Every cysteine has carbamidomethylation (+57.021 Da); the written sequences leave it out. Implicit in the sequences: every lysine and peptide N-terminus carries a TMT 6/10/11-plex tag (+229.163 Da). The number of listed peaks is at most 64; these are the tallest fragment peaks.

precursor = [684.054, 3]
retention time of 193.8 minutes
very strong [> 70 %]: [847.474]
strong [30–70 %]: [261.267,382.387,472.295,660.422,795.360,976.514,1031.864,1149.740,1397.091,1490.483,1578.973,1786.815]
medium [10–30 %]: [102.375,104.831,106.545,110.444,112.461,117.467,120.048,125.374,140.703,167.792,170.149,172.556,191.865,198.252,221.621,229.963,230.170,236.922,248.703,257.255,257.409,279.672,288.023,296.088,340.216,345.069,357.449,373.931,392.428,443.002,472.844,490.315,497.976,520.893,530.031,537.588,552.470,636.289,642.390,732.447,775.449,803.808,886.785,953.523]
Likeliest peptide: IEFLDEVSIDAVNK 99%
Theoretical neutral mass: 2049.1400 Da
Matched intensity: 23%
Cleavages seen: 7 of 13
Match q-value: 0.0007
From protein: Probable D-lactate dehydrogenase, mitochondrial (MGAL_10B078914, A0A8B6G707)
Residues: 222-235
Organism: Mytilus galloprovincialis
Residues whose order the peaks leave open: I1-E2, F3-L4, V7-I9, A11-V12, N13-K14
Peak annotations:
230.17: intact tag
472.30: b_2
490.32: y_2
660.42: y_4
732.45: b_4
775.45: y_5
847.47: b_5
976.51: b_6

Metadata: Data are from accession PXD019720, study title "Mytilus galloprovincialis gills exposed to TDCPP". Biological source: Mytilus galloprovincialis. Sample conditions: run type: fraction series; material: gills; mixed conditions: control, solvent control (acetone) and TDCPP 10 µg/L at 7 and 28 days; extract: high pH reversed-phase peptide fraction; fraction: fraction 4. Digested with trypsin. Mass spectrometer used: LTQ Orbitrap Elite.